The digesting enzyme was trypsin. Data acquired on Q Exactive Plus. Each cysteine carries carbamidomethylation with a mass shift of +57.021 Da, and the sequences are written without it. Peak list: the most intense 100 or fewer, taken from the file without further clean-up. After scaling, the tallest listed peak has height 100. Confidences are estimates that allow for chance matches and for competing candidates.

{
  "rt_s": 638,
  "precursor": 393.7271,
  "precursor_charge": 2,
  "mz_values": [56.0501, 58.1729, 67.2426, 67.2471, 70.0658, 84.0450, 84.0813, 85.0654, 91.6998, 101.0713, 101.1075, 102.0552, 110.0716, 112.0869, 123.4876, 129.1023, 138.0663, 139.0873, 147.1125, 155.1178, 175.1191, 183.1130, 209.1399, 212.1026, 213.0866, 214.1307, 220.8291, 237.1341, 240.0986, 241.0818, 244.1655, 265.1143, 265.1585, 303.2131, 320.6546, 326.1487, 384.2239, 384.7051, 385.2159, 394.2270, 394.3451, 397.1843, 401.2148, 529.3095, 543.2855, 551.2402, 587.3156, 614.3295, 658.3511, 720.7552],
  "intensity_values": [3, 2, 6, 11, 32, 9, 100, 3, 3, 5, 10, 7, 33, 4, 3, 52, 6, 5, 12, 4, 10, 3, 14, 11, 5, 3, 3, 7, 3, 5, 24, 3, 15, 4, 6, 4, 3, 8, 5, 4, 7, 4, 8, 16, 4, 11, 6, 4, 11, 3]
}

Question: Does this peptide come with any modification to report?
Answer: Negative.

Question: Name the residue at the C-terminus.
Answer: The residue is lysine (K).

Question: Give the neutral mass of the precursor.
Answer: From (m/z − 1.00728) × 2 we get 785.440 Da.

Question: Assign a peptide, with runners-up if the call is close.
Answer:
1. KAGGAGTPK 98%

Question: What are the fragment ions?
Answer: 147.1125 y1, 244.1655 y2, 587.3156 y7, 658.3511 y8, 385.2159 b5, 543.2855 b7, 129.1023 y1-H2O, 384.2239 y4-H2O, 183.1130 b2-NH3, 101.1075 a1, 70.0658 P immonium, 84.0813 K-NH3 immonium